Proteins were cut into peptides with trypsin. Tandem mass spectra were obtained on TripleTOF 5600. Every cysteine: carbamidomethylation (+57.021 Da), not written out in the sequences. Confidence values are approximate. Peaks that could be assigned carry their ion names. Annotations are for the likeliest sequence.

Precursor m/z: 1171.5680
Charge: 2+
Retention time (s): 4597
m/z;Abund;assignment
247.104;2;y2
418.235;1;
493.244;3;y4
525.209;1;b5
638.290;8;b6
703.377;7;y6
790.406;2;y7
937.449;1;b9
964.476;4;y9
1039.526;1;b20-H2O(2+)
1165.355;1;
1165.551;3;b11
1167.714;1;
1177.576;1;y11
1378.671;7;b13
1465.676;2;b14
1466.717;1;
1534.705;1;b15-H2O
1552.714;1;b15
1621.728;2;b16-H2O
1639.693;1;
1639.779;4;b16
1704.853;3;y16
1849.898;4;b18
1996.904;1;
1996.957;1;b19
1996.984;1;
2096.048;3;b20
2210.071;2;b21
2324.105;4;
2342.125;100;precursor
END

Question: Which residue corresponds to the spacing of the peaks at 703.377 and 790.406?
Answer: That is a gap of 87.029, so it matches serine (S) (residue mass 87.032).

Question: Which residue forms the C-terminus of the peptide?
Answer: N (asparagine).

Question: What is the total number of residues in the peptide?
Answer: Residue count: 22.

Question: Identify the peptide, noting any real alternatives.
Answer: NSDHALPTTDINVSSSPIFVNN (very strong)

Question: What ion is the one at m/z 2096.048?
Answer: Identity of m/z 2096.048: b20 - the first 20 residues (NSDHALPTTDINVSSSPIFV), charge 1+.

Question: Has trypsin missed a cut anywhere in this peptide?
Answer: Zero missed sites.

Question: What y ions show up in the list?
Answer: y2, y4, y6, y7, y9, y11 and y16.